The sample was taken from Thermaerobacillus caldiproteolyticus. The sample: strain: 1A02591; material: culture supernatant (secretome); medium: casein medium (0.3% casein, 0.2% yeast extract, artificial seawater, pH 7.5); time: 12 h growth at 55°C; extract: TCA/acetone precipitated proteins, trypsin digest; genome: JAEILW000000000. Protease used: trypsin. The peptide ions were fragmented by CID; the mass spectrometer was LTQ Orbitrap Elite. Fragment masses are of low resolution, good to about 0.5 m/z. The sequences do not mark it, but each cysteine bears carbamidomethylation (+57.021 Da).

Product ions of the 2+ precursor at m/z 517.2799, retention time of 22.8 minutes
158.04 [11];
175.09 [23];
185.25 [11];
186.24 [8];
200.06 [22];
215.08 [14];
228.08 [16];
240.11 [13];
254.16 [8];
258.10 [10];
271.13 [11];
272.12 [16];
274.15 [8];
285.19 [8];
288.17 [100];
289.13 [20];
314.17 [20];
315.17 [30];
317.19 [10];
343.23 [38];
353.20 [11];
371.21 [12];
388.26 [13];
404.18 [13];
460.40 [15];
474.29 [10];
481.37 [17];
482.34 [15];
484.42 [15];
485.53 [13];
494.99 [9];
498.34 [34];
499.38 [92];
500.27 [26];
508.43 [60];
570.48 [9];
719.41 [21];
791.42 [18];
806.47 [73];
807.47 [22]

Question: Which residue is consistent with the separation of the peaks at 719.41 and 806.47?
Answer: The peaks are 87.06 apart, matching serine (S) with residue mass 87.03.

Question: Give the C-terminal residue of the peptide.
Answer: It is lysine (K).

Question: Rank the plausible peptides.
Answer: NLSSEDIKK
Confidence in the match: 95%

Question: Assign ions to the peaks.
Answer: a2 = 200.06, b2 = 228.08, y2-NH3 = 258.10, b3 = 315.17, y3-NH3 = 371.21, y3 = 388.26, y8^2+ = 460.40, precursor-H2O^2+ = 508.43, y6 = 719.41, y7 = 806.47, y7 isotope = 807.47

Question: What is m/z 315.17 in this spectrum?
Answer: m/z 315.17, ion b3, the first 3 residues (NLS), charge 1+.

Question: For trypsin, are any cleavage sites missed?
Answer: Cleavage was missed after K8, for a total of 1.